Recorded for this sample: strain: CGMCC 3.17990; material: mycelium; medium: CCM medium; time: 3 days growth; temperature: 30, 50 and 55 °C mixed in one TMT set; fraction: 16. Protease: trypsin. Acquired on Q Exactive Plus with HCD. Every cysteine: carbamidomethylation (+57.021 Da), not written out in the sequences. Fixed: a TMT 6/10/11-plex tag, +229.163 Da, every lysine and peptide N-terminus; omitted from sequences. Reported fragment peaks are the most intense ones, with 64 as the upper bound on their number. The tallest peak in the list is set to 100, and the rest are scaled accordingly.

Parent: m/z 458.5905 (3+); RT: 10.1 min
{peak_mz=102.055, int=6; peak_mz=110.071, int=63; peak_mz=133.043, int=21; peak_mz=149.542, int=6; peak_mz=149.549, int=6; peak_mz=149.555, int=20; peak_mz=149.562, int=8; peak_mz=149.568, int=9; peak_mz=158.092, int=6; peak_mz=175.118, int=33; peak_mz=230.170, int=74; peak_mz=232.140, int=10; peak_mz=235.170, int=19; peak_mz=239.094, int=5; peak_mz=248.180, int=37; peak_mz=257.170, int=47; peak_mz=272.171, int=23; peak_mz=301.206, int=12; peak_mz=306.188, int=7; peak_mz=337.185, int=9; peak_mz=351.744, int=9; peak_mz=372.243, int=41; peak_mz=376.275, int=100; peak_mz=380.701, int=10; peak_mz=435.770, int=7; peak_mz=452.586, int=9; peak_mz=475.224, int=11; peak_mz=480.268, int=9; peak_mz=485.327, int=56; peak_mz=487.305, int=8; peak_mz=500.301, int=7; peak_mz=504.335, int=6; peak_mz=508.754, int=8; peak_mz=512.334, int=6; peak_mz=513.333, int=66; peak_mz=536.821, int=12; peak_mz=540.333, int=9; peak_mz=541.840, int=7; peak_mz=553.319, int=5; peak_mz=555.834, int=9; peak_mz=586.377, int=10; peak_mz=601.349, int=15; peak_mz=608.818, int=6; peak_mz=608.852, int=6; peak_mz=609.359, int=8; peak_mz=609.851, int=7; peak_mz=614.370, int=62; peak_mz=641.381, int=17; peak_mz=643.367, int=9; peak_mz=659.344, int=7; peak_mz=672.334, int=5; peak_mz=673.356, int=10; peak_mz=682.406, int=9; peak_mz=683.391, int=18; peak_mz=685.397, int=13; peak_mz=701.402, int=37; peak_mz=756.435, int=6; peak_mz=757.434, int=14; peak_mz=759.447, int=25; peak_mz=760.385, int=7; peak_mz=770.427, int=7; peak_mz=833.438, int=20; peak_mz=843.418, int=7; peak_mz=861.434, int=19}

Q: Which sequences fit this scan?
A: AALESCHK
Confidence: 99%

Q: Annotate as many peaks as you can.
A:
| m/z | ion |
|---|---|
| 102.055 | imm. E |
| 110.071 | imm. H |
| 133.043 | imm. C(cam) |
| 230.170 | whole tag |
| 257.170 | y2²⁺ |
| 301.206 | b1 |
| 337.185 | y3²⁺ |
| 372.243 | b2 |
| 376.275 | y1 |
| 380.701 | y4²⁺ |
| 452.586 | prec-H2O³⁺ |
| 485.327 | b3 |
| 513.333 | y2 |
| 586.377 | a4 |
| 614.370 | b4 |
| 683.391 | b5-H2O |
| 701.402 | b5 |
| 833.438 | a6 |
| 843.418 | b6-H2O |
| 861.434 | b6 |

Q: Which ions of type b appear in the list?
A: b1, b2, b3, b4, b5 and b6.

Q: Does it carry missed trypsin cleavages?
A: No, none.

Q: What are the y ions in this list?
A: y1, y2, y3 and y4.

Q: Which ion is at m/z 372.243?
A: Identity of m/z 372.243: b2 - the first 2 residues (AA), charge 1+.